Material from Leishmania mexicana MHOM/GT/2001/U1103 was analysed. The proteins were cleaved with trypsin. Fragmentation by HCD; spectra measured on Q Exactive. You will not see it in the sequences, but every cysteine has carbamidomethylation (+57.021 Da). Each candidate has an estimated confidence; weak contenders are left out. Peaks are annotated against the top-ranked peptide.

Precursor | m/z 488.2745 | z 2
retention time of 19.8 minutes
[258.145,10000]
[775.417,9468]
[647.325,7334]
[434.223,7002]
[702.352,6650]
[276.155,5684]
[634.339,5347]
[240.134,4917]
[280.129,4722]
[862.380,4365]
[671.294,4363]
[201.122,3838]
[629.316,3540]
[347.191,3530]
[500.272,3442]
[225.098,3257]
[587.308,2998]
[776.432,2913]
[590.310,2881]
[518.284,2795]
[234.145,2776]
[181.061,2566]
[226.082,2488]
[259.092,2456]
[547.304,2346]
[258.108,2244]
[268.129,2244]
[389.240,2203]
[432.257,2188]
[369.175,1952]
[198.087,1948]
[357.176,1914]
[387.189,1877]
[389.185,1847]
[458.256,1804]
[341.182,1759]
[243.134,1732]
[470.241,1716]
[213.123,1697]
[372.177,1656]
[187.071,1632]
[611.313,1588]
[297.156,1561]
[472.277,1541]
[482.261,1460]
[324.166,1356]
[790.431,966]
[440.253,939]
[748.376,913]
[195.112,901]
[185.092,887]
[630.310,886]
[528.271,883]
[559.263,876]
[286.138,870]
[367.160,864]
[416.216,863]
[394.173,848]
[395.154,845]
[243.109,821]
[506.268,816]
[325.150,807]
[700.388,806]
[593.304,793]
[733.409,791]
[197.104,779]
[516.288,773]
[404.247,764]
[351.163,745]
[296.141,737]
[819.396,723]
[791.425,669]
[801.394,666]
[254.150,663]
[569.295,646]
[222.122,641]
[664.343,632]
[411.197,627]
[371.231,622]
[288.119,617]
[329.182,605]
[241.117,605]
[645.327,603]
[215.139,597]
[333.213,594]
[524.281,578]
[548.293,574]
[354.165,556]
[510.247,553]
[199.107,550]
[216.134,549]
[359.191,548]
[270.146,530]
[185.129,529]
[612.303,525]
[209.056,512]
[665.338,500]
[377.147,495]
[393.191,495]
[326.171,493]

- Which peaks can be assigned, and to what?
  201.12 b2 | 258.15 y2-H2O | 276.16 y2 | 324.17 y5++ | 354.17 EEI-H2O internal | 369.18 KEE-H2O internal | 371.23 y3-H2O | 372.18 EEI internal | 387.19 KEE internal | 389.24 y3 | 440.25 b4-H2O | 458.26 b4 | 500.27 y4-H2O | 518.28 y4 | 569.30 b5-H2O | 587.31 b5 | 629.32 y5-H2O | 647.33 y5 | 700.39 b6 | 775.42 y6

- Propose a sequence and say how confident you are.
  1. SLKEEIEK (prob. 0.99)
Likely also present: SPTVGEAVSK [z=2] - 185.09 b2 | 234.15 y2 | 286.14 b3 | 333.21 y3 | 590.31 y6 | 790.43 y8